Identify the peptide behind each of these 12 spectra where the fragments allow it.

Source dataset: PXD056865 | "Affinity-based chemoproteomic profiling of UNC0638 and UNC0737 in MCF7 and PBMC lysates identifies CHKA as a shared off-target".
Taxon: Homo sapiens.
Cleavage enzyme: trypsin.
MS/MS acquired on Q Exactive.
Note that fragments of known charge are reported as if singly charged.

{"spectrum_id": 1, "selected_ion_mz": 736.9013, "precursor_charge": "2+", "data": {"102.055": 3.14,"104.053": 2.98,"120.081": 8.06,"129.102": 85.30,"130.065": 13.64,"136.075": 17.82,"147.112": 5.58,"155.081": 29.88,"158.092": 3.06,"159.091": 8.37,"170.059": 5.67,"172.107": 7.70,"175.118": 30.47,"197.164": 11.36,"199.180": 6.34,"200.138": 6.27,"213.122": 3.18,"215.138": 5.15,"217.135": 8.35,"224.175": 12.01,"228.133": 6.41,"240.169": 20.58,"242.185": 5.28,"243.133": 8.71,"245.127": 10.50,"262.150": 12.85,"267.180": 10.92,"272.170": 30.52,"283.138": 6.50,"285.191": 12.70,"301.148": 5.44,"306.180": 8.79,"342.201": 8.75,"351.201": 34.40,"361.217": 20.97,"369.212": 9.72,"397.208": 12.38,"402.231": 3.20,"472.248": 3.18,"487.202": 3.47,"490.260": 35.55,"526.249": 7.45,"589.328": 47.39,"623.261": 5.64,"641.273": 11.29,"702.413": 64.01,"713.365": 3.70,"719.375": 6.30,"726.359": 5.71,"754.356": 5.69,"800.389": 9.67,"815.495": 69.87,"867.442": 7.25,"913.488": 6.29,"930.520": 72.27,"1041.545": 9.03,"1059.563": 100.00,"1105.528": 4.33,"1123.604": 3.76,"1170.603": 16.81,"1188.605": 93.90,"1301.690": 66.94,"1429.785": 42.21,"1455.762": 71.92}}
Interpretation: (carb)-KLEEDLLVEVSR
Match probability: 85%
Identified fragments:
* 1059.563 = y9
* 1188.605 = y10
* 930.520 = y8
* 815.495 = y7
* 1301.690 = y11
* 702.413 = y6
* 589.328 = y5
* 490.260 = y4
* 175.118 = y1
* 361.217 = y3
* 1170.603 = y10-H2O
* 262.150 = y2
* 285.191 = b2
* 397.208 = b3-NH3
* 641.273 = b5-NH3
* 267.180 = b2-H2O
* 1041.545 = y9-H2O
* 342.201 = internal-DLL
* 243.133 = internal-LE
* 172.107 = b1
* 526.249 = b4-NH3
* 867.442 = b7-NH3
* 913.488 = y8-NH3
* 754.356 = b6-NH3
* 215.138 = internal-LE-CO
* 487.202 = internal-LEED
* 472.248 = y4-H2O
* 102.055 = imm(E)
* 158.092 = y1-NH3

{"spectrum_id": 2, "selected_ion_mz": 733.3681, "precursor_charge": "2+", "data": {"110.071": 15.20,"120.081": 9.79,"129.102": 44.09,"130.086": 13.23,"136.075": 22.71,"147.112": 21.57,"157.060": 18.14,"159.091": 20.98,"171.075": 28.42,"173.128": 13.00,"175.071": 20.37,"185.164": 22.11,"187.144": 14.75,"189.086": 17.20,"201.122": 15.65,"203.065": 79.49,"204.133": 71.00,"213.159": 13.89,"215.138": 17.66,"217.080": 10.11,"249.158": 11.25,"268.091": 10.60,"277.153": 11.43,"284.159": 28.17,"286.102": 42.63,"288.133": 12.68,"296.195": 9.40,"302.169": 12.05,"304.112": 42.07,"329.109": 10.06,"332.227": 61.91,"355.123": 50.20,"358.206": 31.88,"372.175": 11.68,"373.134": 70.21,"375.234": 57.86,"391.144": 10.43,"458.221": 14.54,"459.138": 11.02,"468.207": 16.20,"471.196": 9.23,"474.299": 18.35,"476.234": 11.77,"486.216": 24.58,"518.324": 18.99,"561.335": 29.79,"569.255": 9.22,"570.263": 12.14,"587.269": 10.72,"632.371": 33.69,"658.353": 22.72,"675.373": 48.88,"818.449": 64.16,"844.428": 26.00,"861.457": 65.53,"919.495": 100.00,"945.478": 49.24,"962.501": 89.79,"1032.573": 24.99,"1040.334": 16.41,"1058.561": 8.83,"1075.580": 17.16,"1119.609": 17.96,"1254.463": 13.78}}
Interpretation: SDTSLTWNSVK(carb)GK
Match probability: 90%
Identified fragments:
* 962.501 = y8
* 203.065 = b2
* 204.133 = y2
* 373.134 = b4-H2O
* 861.457 = y7
* 375.234 = y3
* 945.478 = y8-NH3
* 675.373 = y6
* 129.102 = y1-H2O
* 286.102 = b3-H2O
* 304.112 = b3
* 358.206 = y3-NH3
* 561.335 = y5
* 171.075 = internal-TS-H2O
* 284.159 = internal-TSL-H2O
* 844.428 = y7-NH3
* 486.216 = b5-H2O
* 658.353 = y6-NH3
* 147.112 = y1
* 159.091 = imm(W)
* 175.071 = a2
* 474.299 = y4
* 215.138 = internal-LT
* 189.086 = internal-TS
* 1075.580 = y9
* 201.122 = internal-SL
* 187.144 = internal-LT-CO
* 130.086 = y1-NH3
* 173.128 = internal-SL-CO
* 288.133 = internal-TW
* 302.169 = internal-TSL
* 587.269 = b6-H2O
* 391.144 = b4
* 217.080 = internal-DT
* 1058.561 = y9-NH3

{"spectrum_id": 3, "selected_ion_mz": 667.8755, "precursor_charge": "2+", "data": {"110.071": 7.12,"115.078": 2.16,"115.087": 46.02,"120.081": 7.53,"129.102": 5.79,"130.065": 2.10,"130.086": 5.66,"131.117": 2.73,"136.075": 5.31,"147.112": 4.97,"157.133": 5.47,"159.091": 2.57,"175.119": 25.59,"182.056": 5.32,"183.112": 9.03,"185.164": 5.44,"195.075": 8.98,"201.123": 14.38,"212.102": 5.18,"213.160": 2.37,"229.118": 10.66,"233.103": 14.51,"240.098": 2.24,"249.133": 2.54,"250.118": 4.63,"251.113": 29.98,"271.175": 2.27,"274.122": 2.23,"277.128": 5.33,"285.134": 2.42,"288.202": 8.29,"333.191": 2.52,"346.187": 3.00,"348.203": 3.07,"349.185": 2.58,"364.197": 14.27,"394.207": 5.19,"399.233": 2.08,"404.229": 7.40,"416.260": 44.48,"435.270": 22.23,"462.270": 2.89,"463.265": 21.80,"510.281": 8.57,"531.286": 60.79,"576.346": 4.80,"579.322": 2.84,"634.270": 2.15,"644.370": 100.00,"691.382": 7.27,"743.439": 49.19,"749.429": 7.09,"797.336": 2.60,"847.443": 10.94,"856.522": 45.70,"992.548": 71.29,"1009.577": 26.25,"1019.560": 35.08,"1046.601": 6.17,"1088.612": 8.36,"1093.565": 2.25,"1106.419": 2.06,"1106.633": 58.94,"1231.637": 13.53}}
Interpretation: LDPH(ox)LVLDQLR
Match probability: 75%
Identified fragments:
* 644.370 = y5
* 992.548 = y8-NH3
* 531.286 = y4
* 1106.633 = y9
* 743.439 = y6
* 856.522 = y7
* 416.260 = y3
* 251.113 = internal-PH(ox)
* 1009.577 = y8
* 175.119 = y1
* 463.265 = internal-PH(ox)LV
* 201.123 = a2
* 364.197 = internal-PH(ox)L
* 229.118 = b2
* 1088.612 = y9-H2O
* 288.202 = y2
* 691.382 = b6
* 110.071 = imm(H)
* 185.164 = internal-LV-CO
* 576.346 = internal-PH(ox)LVL
* 213.160 = internal-LV
* 271.175 = y2-NH3
* 399.233 = y3-NH3

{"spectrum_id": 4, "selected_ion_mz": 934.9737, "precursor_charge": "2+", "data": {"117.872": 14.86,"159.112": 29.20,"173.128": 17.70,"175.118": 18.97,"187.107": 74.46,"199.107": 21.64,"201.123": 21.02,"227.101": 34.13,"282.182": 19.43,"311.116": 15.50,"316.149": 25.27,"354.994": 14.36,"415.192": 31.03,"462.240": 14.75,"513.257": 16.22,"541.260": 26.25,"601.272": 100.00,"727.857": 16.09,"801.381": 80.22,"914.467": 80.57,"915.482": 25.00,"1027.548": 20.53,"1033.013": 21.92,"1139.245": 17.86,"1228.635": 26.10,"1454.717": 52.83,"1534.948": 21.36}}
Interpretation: VSIDPESNIISIWN(-nh3)NGK
Match probability: 35%
Competing matches: VSIDPESNIISIWNN(-nh3)GK (35%)
Same sequence; the site is what is uncertain.
Identified fragments for the first candidate:
* 601.272 = y5
* 914.467 = y8
* 801.381 = y7
* 187.107 = b2
* 1454.717 = y13
* 227.101 = internal-PE
* 415.192 = y4
* 159.112 = a2
* 541.260 = internal-PESNI
* 1228.635 = y11
* 316.149 = internal-SID
* 199.107 = internal-PE-CO
* 201.123 = internal-SI
* 1027.548 = y9
* 282.182 = b3-H2O
* 173.128 = internal-SI-CO
* 727.857 = y13^2

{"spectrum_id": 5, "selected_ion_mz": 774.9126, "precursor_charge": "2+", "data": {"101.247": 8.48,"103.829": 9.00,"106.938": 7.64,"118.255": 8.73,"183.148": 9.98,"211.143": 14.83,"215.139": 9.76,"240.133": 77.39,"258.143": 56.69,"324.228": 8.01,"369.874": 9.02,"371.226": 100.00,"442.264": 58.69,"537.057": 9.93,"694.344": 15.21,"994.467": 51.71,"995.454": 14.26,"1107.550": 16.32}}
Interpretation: (carb)-TLLAIGGWNFGTQK
Match probability: 40%
Identified fragments:
* 371.226 = b3
* 240.133 = b2-H2O
* 442.264 = b4
* 258.143 = b2
* 994.467 = y9
* 1107.550 = y10
* 694.344 = y6

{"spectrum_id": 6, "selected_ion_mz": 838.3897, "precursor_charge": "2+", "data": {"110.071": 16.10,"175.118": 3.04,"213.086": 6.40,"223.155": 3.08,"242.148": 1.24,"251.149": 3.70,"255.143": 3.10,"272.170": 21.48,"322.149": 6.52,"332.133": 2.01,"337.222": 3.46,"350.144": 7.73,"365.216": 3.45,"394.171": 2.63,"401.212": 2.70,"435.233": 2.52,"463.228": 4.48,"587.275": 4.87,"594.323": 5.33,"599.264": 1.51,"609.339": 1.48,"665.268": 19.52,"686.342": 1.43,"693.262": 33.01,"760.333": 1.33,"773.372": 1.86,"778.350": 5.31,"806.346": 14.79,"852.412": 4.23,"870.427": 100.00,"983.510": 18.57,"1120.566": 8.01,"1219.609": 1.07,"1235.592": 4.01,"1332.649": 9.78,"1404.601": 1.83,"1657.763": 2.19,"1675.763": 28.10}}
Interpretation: C(pyrocam)SLPDHLPSVGEEPR
Match probability: 70%
Identified fragments:
* 870.427 = y8
* 693.262 = b6
* 1675.763 = precursor
* 272.170 = y2
* 665.268 = a6
* 983.510 = y9
* 110.071 = imm(H)
* 806.346 = b7
* 1332.649 = y12
* 1120.566 = y10
* 350.144 = internal-PDH
* 213.086 = internal-PD
* 778.350 = a7
* 587.275 = y5
* 463.228 = internal-LPDH
* 852.412 = y8-H2O
* 1235.592 = y11
* 251.149 = internal-HL
* 255.143 = y2-NH3
* 223.155 = internal-HL-CO
* 175.118 = y1
* 401.212 = y3
* 435.233 = internal-HLPS
* 773.372 = y7
* 1404.601 = b13
* 599.264 = internal-PSVGEE
* 686.342 = y6

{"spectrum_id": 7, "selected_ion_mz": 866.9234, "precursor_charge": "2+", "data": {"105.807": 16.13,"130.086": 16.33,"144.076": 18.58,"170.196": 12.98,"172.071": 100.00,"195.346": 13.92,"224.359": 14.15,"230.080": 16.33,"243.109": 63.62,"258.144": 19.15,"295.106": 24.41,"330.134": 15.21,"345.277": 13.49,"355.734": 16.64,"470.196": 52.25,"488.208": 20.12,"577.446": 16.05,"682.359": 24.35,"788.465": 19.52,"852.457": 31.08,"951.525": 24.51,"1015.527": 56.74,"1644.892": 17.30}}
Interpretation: (carb)-QASGTMVYGLFM(ox)LQK
Match probability: 40%
Identified fragments:
* 172.071 = b1
* 243.109 = b2
* 1015.527 = y8
* 470.196 = b5-H2O
* 852.457 = y7
* 951.525 = y8-CH4SO
* 682.359 = y5
* 488.208 = b5
* 788.465 = y7-CH4SO
* 258.144 = y2-NH3
* 144.076 = a1
* 130.086 = y1-NH3

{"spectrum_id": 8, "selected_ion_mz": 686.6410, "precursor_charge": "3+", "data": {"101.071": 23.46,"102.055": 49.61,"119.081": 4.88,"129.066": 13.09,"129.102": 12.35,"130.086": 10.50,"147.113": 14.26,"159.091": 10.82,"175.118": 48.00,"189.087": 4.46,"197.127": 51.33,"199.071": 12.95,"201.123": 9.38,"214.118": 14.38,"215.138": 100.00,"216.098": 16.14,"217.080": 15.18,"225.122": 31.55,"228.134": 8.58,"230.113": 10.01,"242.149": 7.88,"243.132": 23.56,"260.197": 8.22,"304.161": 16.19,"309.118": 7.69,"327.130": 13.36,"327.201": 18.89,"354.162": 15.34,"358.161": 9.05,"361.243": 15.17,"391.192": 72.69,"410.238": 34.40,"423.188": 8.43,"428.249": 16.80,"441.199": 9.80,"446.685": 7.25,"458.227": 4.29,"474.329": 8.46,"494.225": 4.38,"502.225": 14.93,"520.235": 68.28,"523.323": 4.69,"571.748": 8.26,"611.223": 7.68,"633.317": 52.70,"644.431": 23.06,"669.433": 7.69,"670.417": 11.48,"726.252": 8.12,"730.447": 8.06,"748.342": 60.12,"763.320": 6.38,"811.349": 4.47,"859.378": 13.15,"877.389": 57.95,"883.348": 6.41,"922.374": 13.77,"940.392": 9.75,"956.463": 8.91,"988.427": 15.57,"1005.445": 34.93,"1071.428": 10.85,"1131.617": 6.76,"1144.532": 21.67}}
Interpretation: ELESQISELQEDLESER + an aluminium ion in place of three protons (+23.958 Da) (site open)
Match probability: 90%
Identified fragments:
* 215.138 = a2
* 391.192 = y3
* 520.235 = y4
* 748.342 = y6
* 877.389 = y7
* 633.317 = y5
* 102.055 = a1
* 175.118 = y1
* 1005.445 = y8
* 225.122 = b2-H2O
* 243.132 = b2
* 101.071 = imm(Q)
* 304.161 = y2
* 216.098 = internal-SQ
* 988.427 = y8-NH3
* 217.080 = internal-SE
* 502.225 = y4-H2O
* 922.374 = b8-H2O
* 859.378 = y7-H2O
* 199.071 = internal-SE-H2O
* 201.123 = internal-IS
* 358.161 = internal-EDL
* 242.149 = internal-QI
* 611.223 = b5
* 189.087 = internal-SE-CO
* 494.225 = y8-H2O^2

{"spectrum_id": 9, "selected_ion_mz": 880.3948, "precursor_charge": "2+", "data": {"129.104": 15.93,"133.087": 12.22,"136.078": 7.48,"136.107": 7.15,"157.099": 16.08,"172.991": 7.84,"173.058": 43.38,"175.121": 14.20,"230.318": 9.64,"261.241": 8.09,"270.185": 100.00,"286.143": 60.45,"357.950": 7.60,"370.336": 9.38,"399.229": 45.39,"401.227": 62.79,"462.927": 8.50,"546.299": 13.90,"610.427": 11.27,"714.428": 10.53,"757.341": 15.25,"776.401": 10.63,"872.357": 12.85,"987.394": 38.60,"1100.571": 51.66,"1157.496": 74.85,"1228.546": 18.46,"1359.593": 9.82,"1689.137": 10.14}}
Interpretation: (carb)-LLMMAGIDDC(cam)YTSAR
Match probability: 85%
Identified fragments:
* 270.185 = b2
* 1157.496 = y10
* 401.227 = b3
* 286.143 = internal-GID
* 987.394 = y8
* 1228.546 = y11
* 157.099 = b1
* 129.104 = a1
* 757.341 = y6
* 175.121 = y1
* 872.357 = y7
* 1359.593 = y12
* 136.078 = imm(Y)

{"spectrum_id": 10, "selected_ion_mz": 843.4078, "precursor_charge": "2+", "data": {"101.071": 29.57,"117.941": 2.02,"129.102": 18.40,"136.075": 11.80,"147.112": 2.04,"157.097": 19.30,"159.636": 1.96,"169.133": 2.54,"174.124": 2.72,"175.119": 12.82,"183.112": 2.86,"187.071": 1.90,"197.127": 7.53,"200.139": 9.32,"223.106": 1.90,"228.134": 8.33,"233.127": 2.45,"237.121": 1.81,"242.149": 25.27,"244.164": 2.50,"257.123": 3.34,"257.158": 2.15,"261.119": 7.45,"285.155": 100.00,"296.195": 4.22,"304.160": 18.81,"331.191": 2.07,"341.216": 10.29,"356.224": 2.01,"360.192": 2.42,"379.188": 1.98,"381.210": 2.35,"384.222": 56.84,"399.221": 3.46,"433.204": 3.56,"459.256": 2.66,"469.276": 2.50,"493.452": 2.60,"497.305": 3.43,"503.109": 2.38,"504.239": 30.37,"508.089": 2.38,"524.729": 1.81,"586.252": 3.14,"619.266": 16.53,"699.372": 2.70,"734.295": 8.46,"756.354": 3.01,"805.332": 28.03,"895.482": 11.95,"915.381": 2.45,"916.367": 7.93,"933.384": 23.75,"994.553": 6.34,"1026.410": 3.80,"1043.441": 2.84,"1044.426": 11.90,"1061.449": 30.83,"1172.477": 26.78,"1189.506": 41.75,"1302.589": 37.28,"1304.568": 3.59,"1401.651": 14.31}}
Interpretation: (carb)-IQVLQQQADDAEER
Match probability: 90%
Identified fragments:
* 285.155 = b2
* 384.222 = b3
* 1189.506 = y10
* 1302.589 = y11
* 1061.449 = y9
* 504.239 = y4
* 101.071 = imm(Q)
* 805.332 = y7
* 1172.477 = y10-NH3
* 242.149 = internal-LQ
* 933.384 = y8
* 157.097 = b1
* 304.160 = y2
* 129.102 = a1
* 619.266 = y5
* 1401.651 = y12
* 175.119 = y1
* 1044.426 = y9-NH3
* 341.216 = internal-QVL
* 200.139 = internal-QV-CO
* 734.295 = y6
* 228.134 = internal-QV
* 916.367 = y8-NH3
* 433.204 = y3
* 497.305 = b4
* 257.123 = internal-QQ
* 586.252 = y10-H2O^2
* 756.354 = y13-H2O^2
* 1043.441 = y9-H2O
* 469.276 = internal-QVLQ
* 915.381 = y8-H2O
* 257.158 = a2
* 356.224 = a3
* 187.071 = internal-AD

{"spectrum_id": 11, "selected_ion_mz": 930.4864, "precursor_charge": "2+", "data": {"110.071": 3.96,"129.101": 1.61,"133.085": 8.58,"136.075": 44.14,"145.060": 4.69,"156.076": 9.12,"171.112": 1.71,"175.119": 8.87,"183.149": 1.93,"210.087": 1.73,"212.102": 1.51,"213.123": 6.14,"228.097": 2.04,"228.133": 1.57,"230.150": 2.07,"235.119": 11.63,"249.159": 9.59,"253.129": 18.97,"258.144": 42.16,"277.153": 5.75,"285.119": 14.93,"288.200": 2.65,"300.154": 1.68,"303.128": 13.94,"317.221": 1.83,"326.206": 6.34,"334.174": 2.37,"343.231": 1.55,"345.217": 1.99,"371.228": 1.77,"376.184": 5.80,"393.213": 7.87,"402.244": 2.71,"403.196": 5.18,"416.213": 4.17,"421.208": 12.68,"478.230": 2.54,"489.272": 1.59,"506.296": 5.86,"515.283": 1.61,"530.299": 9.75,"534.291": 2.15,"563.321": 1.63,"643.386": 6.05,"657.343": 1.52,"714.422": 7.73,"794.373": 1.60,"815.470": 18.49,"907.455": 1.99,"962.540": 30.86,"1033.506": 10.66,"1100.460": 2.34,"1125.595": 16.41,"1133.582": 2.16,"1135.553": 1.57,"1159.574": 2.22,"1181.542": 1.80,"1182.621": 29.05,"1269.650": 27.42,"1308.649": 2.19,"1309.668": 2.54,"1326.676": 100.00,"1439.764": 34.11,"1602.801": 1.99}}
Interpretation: SGLYLGSGYFTAIQNLR
Match probability: 99%
Identified fragments:
* 1326.676 = y12
* 136.075 = imm(Y)
* 258.144 = b3
* 1439.764 = y13
* 962.540 = y8
* 1182.621 = y10
* 1269.650 = y11
* 815.470 = y7
* 1125.595 = y9
* 421.208 = b4
* 530.299 = y4
* 249.159 = internal-LY-CO
* 175.119 = y1
* 393.213 = a4
* 714.422 = y6
* 643.386 = y5
* 506.296 = a5
* 277.153 = internal-LY
* 403.196 = b4-H2O
* 145.060 = b2
* 402.244 = y3
* 288.200 = y2
* 1309.668 = y12-NH3
* 334.174 = internal-GLY
* 1308.649 = y12-H2O
* 534.291 = b5
* 230.150 = a3
* 1602.801 = y14
* 171.112 = internal-GL
* 228.133 = internal-NL

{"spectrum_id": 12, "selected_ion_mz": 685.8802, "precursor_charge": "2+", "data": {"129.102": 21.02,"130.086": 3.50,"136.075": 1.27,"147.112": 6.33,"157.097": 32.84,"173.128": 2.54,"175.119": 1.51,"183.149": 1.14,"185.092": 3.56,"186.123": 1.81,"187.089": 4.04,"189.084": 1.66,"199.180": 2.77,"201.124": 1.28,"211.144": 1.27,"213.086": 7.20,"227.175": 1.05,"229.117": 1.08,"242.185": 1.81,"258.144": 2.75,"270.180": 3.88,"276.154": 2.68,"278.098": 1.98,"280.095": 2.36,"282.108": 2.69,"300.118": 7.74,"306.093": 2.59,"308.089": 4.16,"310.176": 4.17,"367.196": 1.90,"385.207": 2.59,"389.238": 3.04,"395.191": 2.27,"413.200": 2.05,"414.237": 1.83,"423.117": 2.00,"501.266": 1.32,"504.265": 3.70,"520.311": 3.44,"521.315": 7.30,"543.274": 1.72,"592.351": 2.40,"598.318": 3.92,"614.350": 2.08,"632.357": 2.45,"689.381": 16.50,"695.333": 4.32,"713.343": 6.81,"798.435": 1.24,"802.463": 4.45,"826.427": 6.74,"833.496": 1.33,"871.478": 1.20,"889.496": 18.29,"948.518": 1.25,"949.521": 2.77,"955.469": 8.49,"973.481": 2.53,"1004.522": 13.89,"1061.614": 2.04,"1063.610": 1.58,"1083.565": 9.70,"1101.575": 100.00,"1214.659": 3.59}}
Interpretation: (carb)-LIPDSIGKDIEK
Match probability: 90%
Identified fragments:
* 1101.575 = y10
* 157.097 = b1
* 129.102 = a1
* 889.496 = y8
* 689.381 = y6
* 1004.522 = y9
* 1083.565 = y10-H2O
* 300.118 = internal-PDS
* 213.086 = internal-PD
* 147.112 = y1
* 802.463 = y7
* 598.318 = internal-PDSIGK
* 270.180 = b2
* 504.265 = y4
* 1214.659 = y11
* 185.092 = internal-PD-CO
* 130.086 = y1-NH3
* 389.238 = y3
* 258.144 = y2-H2O
* 282.108 = internal-PDS-H2O
* 276.154 = y2
* 173.128 = internal-SI-CO
* 632.357 = y5
* 614.350 = y5-H2O
* 413.200 = internal-IPDS
* 242.185 = a2
* 186.123 = internal-GK
* 201.124 = internal-SI
* 211.144 = internal-IP
* 871.478 = y8-H2O
* 183.149 = internal-IP-CO
* 229.117 = internal-DI